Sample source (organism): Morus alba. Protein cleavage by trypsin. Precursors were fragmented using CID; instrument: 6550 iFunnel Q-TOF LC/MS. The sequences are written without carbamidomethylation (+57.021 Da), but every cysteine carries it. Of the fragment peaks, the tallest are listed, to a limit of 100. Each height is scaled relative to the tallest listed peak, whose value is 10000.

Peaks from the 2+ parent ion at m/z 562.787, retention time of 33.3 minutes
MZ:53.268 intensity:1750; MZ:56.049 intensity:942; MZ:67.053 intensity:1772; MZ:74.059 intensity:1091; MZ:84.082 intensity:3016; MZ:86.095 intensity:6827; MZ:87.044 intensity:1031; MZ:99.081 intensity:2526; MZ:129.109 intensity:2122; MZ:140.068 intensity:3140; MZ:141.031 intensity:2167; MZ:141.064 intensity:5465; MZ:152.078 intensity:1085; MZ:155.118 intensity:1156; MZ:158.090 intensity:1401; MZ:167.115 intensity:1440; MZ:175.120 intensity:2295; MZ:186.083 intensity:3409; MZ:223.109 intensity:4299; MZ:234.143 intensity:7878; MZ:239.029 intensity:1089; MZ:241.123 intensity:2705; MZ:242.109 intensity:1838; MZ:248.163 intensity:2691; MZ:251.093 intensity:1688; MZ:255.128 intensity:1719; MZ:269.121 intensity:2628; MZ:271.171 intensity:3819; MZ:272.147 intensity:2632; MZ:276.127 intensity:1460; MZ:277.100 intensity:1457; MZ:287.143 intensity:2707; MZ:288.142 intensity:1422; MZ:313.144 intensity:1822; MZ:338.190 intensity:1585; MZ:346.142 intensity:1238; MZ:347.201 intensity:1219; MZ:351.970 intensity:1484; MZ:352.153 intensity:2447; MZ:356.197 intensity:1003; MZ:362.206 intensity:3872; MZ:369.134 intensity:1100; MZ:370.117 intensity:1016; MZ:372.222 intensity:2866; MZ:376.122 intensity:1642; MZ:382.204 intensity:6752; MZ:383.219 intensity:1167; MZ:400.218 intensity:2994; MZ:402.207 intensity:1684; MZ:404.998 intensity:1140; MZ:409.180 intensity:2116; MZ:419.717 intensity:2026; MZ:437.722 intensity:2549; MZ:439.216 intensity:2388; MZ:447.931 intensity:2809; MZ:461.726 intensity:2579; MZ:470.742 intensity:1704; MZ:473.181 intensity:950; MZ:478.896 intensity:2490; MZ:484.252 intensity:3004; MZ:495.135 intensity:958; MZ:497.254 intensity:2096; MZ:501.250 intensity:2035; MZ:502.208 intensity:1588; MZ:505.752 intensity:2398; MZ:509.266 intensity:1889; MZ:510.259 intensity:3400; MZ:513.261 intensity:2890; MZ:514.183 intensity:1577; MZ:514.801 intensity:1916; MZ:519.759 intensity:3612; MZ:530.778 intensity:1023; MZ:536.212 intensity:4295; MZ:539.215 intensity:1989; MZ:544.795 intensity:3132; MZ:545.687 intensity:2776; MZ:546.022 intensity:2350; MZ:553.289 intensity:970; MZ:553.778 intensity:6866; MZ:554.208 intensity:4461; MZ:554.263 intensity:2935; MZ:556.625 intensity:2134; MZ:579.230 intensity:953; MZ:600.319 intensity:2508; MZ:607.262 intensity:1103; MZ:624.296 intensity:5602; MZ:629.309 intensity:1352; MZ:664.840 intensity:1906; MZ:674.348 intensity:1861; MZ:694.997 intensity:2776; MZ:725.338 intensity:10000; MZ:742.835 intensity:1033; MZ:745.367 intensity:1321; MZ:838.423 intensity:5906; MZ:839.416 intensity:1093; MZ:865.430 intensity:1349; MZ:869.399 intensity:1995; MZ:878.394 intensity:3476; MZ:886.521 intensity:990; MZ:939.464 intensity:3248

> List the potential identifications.
GGATITDFQSK - 0.99

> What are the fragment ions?
74.059 is imm(T) | 86.095 is imm(L/I) | 158.090 is a(3) | 186.083 is b(3) | 234.143 is y(2) | 269.121 is b(4)-H2O | 362.206 is y(3) | 372.222 is a(5) | 382.204 is b(5)-H2O | 400.218 is b(5) | 419.717 is y(7)²⁺ | 461.726 is y(8)-NH3²⁺ | 497.254 is y(9)-NH3²⁺ | 505.752 is y(9)²⁺ | 509.266 is y(4) | 553.778 is precursor-H2O²⁺ | 554.263 is precursor-NH3²⁺ | 607.262 is y(5)-NH3 | 624.296 is y(5) | 725.338 is y(6) | 838.423 is y(7) | 939.464 is y(8)

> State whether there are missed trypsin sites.
Zero.

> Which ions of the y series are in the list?
y2, y3, y4, y5, y6, y7, y8 and y9.

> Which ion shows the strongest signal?
The peak at m/z 725.338 belongs to y(6), i.e. the last 6 residues (TDFQSK), charge 1+.

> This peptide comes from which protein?
RNA-binding protein Nova-1 (L484_007994, W9QT90, Morus notabilis), residues 68 to 78.